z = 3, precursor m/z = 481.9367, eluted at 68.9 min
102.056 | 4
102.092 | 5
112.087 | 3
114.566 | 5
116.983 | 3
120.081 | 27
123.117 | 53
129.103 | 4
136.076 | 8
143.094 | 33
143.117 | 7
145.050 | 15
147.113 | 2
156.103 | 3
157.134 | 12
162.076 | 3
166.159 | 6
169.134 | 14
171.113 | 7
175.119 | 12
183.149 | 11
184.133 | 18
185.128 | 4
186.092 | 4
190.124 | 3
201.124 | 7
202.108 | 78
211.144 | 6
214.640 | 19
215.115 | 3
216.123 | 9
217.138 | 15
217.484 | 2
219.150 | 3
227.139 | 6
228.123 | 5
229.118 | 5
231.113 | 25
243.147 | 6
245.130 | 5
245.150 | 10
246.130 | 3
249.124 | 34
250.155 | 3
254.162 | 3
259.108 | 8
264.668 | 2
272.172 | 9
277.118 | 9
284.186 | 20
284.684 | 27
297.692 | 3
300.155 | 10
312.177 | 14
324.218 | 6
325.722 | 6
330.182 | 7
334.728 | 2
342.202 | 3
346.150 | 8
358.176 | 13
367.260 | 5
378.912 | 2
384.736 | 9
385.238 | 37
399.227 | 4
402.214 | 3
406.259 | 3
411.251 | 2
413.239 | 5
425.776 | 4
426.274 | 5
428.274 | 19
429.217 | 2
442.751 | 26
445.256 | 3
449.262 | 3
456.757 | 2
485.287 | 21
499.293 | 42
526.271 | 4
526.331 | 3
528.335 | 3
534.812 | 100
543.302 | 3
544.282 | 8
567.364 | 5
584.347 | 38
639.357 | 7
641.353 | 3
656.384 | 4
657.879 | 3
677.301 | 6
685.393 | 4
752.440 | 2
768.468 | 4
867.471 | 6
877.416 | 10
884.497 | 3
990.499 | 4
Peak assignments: {"y1": 175.119, "y2": 272.172, "y3": 428.274, "y3²⁺": 214.640, "y4": 543.302, "y5": 656.384, "y6²⁺": 385.238, "y7": 884.497, "y7²⁺": 442.751, "y8²⁺": 499.293, "y9²⁺": 534.812, "y10²⁺": 584.347, "y11²⁺": 657.879, "b2": 277.118, "y2-H2O": 254.162, "y3-NH3": 411.251, "y4-NH3": 526.271, "y5-NH3": 639.357, "y6-NH3": 752.440, "y7-NH3": 867.471, "b2-H2O": 259.108, "b3-H2O": 358.176, "b4-H2O": 429.217, "a1": 102.056, "a2": 249.124, "int. VA-CO": 143.117, "int. AL-CO": 157.134, "int. VA": 171.113, "int. AL": 185.128, "int. LD-CO": 201.124, "int. LD": 229.118, "int. ALD": 300.155, "int. LDI": 342.202, "int. VALD": 399.227, "int. ALDI": 413.239, "imm. R-NH3": 112.087, "imm. F": 120.081}
Top hit: EFVALDIIDRPR
Confidence in the match: firm, 99%
Also possible: n/a
Chemical formula: C65H106N18O19
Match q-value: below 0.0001
Source protein: Imm downregulated 15 (Esi_0008_0225, D7G761)
Residues: 229-240
Organism: Ectocarpus siliculosus
Further peaks fit a co-eluting peptide: LMLPLSLSYDHR, 3+, precursor 482.26. Ions: b2 245.130, y2 312.177, y5 677.301, b7 768.468, y7 877.416, y8 990.499

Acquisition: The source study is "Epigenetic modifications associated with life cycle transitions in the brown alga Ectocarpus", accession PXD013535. Sample from Ectocarpus siliculosus. Sample details: strain: Ec32; material: histones from isolated nuclei; extract: acid-extracted histones, SDS-PAGE gel band, protease digest. Proteins were subjected to digestion with trypsin. Fragmentation was carried out by HCD, with Q Exactive HF-X as the instrument.